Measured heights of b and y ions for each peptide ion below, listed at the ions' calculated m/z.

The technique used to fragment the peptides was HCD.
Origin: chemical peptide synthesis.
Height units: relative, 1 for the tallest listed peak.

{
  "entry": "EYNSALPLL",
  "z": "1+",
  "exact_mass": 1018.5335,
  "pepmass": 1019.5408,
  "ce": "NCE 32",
  "moz": [245.19,293.11,342.24,407.16,455.32,494.19,565.23,678.31],
  "rel": [0.230,0.210,1.000,0.200,0.290,0.170,0.260,0.070],
  "ion": ["y2","b2","y3","b3","y4","b4","b5","b6"]
}

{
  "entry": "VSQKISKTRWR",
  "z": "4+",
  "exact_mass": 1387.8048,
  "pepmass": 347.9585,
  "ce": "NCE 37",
  "moz": [175.12,187.11,309.68,361.20,373.72,417.24,473.78,537.83,618.35,833.47],
  "rel": [0.820,0.030,0.070,0.150,0.100,0.770,1.000,0.500,0.140,0.130],
  "ion": ["y1","b2","y4^2","y2","y5^2","y6^2","y7^2","y8^2","y4","y6"]
}

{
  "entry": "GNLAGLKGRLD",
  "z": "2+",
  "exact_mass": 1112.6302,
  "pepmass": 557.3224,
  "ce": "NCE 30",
  "moz": [134.04,172.07,285.16,356.19,379.73,415.25,434.26,460.25,471.79,490.80,526.30,528.81,588.35,701.43,758.45,829.49,867.52,942.57],
  "rel": [0.230,0.540,0.740,0.110,0.130,0.500,0.240,0.470,0.510,0.200,0.110,0.220,0.440,0.140,1.000,0.640,0.090,0.090],
  "ion": ["y1","b2","b3","b4","y7^2","y8^2","b9^2","y4","y9^2","b10^2","b6","y10^2","y5","y6","y7","y8","b9","y9"]
}

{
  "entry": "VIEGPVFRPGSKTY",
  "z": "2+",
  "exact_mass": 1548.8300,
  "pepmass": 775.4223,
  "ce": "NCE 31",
  "moz": [182.08,213.16,283.13,342.20,399.22,411.22,478.25,496.28,498.26,570.31,576.31,595.34,604.82,652.33,669.35,684.89,725.89,808.43,898.51,955.50,1054.57,1139.62,1151.62,1208.64,1267.72,1337.68,1450.77],
  "rel": [0.140,1.000,0.260,0.140,0.100,0.060,0.010,0.040,0.020,0.040,0.240,0.020,0.480,0.230,0.390,0.170,0.140,0.150,0.090,0.240,0.070,0.030,0.360,0.520,0.070,0.650,0.020],
  "ion": ["y1","b2","y2","b3","b4","y3","y8^2","b5","y4","b11^2","y10^2","b6","y11^2","y6","y12^2","b13^2","y13^2","y7","b8","y8","y9","b11","y10","y11","b12","y12","y13"]
}

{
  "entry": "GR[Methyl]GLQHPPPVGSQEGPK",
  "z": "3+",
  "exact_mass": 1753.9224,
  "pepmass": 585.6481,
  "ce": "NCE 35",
  "moz": [147.11,228.15,244.17,301.19,332.19,380.71,398.25,429.24,430.23,449.74,498.26,526.31,527.30,546.79,558.29,645.32,663.37,702.34,727.88,756.39,760.42,801.41,898.46,995.52,1092.57],
  "rel": [0.020,0.020,0.070,0.160,0.240,0.110,0.030,0.040,0.040,0.210,0.750,0.380,0.090,0.230,0.030,0.050,1.000,0.240,0.010,0.020,0.020,0.110,0.590,0.480,0.110],
  "ion": ["y1","b2","y2","y3","b6^2","b7^2","b4","b8^2","y4","y9^2","y10^2","b5","b10^2","y11^2","y5","y6","b6","y7","b14^2","b15^2","b7","y8","y9","y10","y11"]
}